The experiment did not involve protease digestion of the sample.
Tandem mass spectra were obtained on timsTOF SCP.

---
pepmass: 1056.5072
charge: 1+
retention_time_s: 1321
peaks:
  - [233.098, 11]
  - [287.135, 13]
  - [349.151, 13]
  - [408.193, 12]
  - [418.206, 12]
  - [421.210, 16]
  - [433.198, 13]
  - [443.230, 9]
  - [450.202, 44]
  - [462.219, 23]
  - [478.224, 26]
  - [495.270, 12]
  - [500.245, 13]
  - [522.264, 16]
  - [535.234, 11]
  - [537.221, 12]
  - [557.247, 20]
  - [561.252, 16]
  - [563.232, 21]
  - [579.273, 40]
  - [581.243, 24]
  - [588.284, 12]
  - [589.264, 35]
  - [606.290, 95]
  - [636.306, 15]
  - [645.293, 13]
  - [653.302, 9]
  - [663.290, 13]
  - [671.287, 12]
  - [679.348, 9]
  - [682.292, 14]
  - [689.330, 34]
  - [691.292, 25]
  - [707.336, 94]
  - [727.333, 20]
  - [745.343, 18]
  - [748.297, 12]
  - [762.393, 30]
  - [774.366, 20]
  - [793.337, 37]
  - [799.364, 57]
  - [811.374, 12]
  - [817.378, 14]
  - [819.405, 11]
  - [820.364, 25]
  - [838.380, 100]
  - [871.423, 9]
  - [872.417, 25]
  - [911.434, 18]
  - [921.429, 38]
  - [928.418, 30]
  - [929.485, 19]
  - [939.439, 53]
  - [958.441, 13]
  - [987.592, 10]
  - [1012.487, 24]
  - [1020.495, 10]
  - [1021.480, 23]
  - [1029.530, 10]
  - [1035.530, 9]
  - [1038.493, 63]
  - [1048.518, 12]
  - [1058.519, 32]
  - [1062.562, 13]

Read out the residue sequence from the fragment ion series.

The neutral mass is 1055.500 Da for the 1+ precursor at m/z 1056.5072.

Stepping through the y ions from the C-terminus, beginning from water plus a proton (19.018):
y(n) 579.273: +560.255 = residues not identified by this step
y(n) 636.306: +57.033 = G
y(n) 799.364: +163.058 = Y
y(n) 928.418: +129.054 = E
Last y ion to whole peptide (MH+): 128.09 = K

b series from the N-terminal end, starting value H+ (1.007):
b(n) 421.210: +420.203 = residues not identified by this step
b(n) 478.224: +57.014 = G
b(n) 606.290: +128.066 = Q
b(n) 707.336: +101.046 = T
b(n) 838.380: +131.044 = M
b(n) 939.439: +101.059 = T
Interval from the last b ion to the full peptide (MH+ less H2O): 99.06 = V

The spectrum is assigned to KEYGQTMTV, calculated mass 1055.496 Da.

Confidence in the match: confident
Ions assigned: 838.380 (b7) | 606.290 (b5) | 707.336 (b6) | 1038.493 (precursor-H2O) | 799.364 (y7) | 939.439 (b8) | 450.202 (int. YGQT) | 579.273 (y5) | 921.429 (b8-H2O) | 589.264 (b5-NH3) | 689.330 (b6-H2O) | 928.418 (y8) | 478.224 (b4) | 820.364 (b7-H2O) | 911.434 (a8) | 421.210 (b3) | 636.306 (y6) | 349.151 (int. YGQ) | 287.135 (int. GQT) | 588.284 (b5-H2O) | 233.098 (int. TM) | 679.348 (a6)